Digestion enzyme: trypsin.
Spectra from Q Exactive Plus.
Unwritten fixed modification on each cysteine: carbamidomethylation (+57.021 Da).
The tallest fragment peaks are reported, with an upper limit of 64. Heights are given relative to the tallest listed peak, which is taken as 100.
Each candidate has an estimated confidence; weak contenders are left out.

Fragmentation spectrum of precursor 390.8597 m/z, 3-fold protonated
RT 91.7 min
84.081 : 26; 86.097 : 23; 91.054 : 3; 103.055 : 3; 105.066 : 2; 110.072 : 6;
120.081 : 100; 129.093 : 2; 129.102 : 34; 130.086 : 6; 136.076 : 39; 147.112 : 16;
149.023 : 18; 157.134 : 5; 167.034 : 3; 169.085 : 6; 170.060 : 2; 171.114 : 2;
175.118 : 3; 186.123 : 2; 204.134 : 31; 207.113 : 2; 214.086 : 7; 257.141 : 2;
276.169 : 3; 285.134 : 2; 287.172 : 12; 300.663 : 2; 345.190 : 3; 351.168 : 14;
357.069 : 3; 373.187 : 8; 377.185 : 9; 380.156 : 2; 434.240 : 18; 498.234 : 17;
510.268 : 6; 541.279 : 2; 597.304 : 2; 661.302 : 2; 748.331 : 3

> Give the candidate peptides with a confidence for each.
FKFSYFM(+15.99)GK, 0.99

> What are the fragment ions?
y(1) at 147.112, y(2) at 204.134, y(3) at 351.168, y(4) at 498.234, y(5) at 661.302, y(6) at 748.331, b(2) at 276.169, b(4) at 510.268, y(1)-H2O at 129.102, y(1)-NH3 at 130.086, y(2)-H2O at 186.123, y(3)-CH4SO at 287.172, y(4)-CH4SO at 434.240, y(5)-CH4SO at 597.304, K-NH3 immonium at 84.081, F immonium at 120.081, Y immonium at 136.076

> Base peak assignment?
Ion: F immonium. m/z: 120.081. Corresponds to the immonium ion of phenylalanine.

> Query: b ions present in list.
b2 and b4.